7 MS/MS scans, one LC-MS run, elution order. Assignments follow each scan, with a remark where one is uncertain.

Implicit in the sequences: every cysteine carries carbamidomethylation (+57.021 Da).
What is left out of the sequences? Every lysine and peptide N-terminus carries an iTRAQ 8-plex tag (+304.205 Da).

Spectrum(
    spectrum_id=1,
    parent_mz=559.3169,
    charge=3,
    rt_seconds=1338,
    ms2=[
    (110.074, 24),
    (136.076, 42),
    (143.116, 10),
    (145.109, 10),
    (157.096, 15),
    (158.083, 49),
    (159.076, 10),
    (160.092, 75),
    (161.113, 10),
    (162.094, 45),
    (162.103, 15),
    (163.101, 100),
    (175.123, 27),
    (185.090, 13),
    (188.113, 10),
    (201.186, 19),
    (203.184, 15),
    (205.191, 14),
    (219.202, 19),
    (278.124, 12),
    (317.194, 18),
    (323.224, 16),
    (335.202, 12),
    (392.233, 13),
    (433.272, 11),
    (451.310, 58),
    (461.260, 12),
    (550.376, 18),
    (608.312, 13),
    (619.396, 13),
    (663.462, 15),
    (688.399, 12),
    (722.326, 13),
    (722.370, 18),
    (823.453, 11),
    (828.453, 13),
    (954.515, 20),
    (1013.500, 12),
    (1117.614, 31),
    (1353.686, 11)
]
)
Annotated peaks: 451.310 is y1 +K, 550.376 is y2 +V, 663.462 is y3 +I, 392.233 is b1 +S, 608.312 is b3 +SE, 722.370 is b4 +N, 1013.500 is b6 +YQ, 461.260 is b2-H2O, 136.076 is imm Y
Leading candidate: SSENYQIVK [80%]
Measured neutral mass: 1674.929 Da

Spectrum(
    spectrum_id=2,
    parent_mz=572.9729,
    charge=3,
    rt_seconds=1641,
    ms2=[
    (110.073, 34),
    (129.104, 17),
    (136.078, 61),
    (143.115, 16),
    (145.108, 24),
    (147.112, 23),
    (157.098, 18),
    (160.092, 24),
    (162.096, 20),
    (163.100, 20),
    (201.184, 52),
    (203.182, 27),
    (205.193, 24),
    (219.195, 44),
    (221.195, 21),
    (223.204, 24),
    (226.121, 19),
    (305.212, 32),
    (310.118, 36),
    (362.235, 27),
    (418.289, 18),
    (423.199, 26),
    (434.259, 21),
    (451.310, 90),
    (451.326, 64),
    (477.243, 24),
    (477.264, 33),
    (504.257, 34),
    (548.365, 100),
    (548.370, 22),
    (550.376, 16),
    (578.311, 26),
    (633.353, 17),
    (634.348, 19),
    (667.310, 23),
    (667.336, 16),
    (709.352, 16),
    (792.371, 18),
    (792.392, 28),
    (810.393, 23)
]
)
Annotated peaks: 451.326 is y1 +K, 548.370 is y2 +P, 362.235 is b1 +G, 477.264 is b2 +D, 578.311 is b3 +T, 709.352 is b4 +M, 810.393 is b5 +T, 792.392 is b5-H2O, 305.212 is tag ion
Leading candidate: GDTMTIMDPK [90%]
Monoisotopic mass: 1715.9048 Da
Mass error: -4.6 ppm
From protein: Carboxypeptidase Q (CPQ, A0ABI7ZG94)
Species: Felis catus
Measured neutral mass: 1715.897 Da

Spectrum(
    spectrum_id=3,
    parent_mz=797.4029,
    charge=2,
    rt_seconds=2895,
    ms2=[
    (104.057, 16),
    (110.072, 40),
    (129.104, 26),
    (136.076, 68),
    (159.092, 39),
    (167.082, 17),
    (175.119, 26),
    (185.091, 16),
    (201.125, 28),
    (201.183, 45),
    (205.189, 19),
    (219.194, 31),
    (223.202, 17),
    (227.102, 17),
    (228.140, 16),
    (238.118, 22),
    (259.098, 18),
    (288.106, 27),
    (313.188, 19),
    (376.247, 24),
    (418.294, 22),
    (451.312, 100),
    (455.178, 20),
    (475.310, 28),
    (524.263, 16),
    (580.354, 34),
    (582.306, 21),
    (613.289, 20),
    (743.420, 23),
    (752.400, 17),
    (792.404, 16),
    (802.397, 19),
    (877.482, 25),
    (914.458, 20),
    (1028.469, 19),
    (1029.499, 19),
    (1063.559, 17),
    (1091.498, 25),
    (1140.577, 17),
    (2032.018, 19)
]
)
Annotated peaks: nothing assigned
Leading candidate: no confident match
Measured neutral mass: 1592.791 Da

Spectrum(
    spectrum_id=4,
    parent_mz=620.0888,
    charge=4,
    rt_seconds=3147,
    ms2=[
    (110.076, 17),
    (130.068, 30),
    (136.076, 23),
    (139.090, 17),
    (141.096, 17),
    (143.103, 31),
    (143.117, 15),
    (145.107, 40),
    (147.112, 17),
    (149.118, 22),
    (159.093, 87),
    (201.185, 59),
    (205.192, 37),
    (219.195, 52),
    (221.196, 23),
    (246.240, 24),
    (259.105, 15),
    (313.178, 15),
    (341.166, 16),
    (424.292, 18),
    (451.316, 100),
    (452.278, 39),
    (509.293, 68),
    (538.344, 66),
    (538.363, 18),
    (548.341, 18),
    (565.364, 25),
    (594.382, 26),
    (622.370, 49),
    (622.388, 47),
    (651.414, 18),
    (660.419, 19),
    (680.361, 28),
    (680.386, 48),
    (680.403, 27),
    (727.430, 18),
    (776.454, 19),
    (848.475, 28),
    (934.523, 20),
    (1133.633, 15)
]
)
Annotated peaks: 451.316 is y1 +K, 538.344 is y2 +S, 452.278 is b1 +F, 509.293 is b2 +G, 622.388 is b3 +L, 776.454 is b5 +PG, 424.292 is a1, 594.382 is a3, 159.093 is imm W
Leading candidate: FGLPGWAVASSFGNMISK [90%]
Monoisotopic mass: 2476.3398 Da
Mass error: -5.5 ppm
From protein: Pantothenate kinase 2 (PANK2, A0ABI8AL13)
Species: Felis catus
Measured neutral mass: 2476.326 Da

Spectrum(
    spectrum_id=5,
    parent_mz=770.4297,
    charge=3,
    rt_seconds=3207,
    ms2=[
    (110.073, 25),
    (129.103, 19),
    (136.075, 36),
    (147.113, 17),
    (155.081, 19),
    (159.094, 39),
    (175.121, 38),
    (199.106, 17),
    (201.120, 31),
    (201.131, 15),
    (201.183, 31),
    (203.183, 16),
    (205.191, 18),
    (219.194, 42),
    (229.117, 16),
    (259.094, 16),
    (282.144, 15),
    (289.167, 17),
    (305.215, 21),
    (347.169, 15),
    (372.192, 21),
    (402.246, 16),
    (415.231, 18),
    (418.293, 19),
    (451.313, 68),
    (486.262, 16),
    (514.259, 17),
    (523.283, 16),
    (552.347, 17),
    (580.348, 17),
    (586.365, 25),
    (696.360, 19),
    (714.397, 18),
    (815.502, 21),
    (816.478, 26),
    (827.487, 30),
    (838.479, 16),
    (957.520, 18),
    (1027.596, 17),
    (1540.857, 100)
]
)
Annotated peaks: nothing assigned
Leading candidate: unidentified
Measured neutral mass: 2308.267 Da

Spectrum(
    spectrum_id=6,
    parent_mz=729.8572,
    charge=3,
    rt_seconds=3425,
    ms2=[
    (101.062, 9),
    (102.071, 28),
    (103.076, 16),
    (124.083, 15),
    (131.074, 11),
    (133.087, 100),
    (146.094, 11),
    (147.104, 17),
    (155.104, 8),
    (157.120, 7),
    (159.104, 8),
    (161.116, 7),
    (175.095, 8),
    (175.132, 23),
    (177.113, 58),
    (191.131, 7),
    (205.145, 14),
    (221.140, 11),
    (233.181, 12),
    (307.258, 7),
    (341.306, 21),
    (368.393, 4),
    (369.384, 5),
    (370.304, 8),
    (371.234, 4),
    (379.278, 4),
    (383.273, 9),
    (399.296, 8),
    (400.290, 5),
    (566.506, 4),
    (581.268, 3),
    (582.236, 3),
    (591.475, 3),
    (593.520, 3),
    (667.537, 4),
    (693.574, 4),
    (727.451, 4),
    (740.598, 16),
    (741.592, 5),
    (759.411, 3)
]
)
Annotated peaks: nothing assigned
Leading candidate: not identified
Measured neutral mass: 2186.550 Da

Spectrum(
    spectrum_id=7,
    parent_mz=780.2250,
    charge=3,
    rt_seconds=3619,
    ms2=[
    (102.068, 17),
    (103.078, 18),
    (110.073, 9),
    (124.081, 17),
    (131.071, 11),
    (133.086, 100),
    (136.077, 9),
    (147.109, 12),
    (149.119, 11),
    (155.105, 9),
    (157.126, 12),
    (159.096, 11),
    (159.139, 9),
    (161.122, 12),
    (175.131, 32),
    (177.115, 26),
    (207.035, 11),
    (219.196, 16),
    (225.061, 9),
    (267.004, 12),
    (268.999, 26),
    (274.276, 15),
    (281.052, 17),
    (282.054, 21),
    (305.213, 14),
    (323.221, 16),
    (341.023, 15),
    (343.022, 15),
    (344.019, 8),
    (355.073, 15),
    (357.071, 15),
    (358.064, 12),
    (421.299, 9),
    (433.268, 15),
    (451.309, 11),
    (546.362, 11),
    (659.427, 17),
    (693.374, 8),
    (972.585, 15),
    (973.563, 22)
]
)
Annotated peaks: nothing assigned
Leading candidate: no confident match
Measured neutral mass: 2337.653 Da

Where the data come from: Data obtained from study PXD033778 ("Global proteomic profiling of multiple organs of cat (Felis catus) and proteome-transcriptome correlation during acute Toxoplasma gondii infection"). The biological source of the sample is Felis catus. Cats were orally infected with Toxoplasma gondii PRU cysts or given PBS, and six organs were harvested on day 7 post-infection. iTRAQ 8-plex proteomics compared infected and control cats in each organ. Conditions of this sample: time: 7 days post-infection. Proteolysis: trypsin. The measurements were made on TripleTOF 5600.